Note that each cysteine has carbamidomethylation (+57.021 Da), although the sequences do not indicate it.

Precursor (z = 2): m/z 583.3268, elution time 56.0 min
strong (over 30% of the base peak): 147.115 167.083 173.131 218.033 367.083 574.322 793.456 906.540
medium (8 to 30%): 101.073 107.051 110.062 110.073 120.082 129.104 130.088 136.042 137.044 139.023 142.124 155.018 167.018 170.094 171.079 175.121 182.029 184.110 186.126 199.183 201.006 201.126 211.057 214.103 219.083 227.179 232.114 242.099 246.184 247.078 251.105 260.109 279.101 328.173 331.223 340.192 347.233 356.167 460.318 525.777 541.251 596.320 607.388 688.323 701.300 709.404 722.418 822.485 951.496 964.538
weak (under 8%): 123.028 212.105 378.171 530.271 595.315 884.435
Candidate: QMIADFLTVK (99%)
Modified residues: none | Formula: C53H88N12O15S | Monoisotopic mass: 1164.6213 Da | Precursor error: +15.2 ppm | Share of listed intensity explained: 36%
Ions assigned:
  101.073 a1
  120.082 immonium F
  129.104 y1-H2O
  130.088 y1-NH3
  147.115 y1
  232.114 a2
  242.099 b2-H2O
  246.184 y2
  260.109 b2
  347.233 y3
  356.167 b3-NH3
  460.318 y4
  541.251 b5-H2O
  574.322 prec-H2O++
  607.388 y5
  688.323 b6-H2O
  722.418 y6
  793.456 y7
  906.540 y8

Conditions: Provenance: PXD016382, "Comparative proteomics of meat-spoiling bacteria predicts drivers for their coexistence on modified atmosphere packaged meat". Cleaved with trypsin. Instrument used: Q Exactive HF-X. Fragmentation used: HCD.